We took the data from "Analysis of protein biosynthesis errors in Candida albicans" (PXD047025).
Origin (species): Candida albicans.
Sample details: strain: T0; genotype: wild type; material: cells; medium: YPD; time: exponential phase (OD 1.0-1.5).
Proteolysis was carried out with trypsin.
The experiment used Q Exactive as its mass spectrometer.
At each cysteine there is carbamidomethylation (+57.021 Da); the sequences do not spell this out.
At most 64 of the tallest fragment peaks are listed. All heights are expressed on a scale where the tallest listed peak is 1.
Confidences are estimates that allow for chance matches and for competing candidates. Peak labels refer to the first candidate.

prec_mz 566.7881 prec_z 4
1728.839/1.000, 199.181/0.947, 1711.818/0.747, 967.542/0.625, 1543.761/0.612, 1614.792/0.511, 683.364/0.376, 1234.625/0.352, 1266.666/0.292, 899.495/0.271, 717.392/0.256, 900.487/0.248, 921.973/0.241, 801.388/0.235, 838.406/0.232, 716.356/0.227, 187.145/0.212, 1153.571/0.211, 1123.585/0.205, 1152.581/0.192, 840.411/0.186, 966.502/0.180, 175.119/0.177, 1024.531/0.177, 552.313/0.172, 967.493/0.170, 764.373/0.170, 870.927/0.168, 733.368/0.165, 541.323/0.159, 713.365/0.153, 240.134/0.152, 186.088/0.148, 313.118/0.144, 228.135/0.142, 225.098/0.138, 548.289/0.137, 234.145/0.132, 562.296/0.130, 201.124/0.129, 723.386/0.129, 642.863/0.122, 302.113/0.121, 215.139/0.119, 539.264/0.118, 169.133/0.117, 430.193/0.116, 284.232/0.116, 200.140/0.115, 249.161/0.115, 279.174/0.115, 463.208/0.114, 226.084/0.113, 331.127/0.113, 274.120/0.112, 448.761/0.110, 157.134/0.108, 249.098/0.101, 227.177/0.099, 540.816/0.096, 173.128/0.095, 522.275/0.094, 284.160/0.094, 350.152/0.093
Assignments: y4 552.313; y7 +SFI 899.495; y9 +SH 1123.585; y9(2+) 562.296; y11(2+) +LE 683.364; b3 +DSQ 331.127; b4 +V 430.193; y10-H2O 1234.625; b3-H2O 313.118
Leading candidate: DSQVNQNLLESHSFINYKK 0.90
Modified residues: none | Calculated monoisotopic mass: 2263.1233 Da | Share of listed intensity explained: 14% | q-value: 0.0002 | Species: Candida albicans | Precursor neutral mass: 2263.123 Da | Residues the ladder does not order: D1-Q3, N5-L8, L9-E10, S11-H12, S13-I15, N16-K19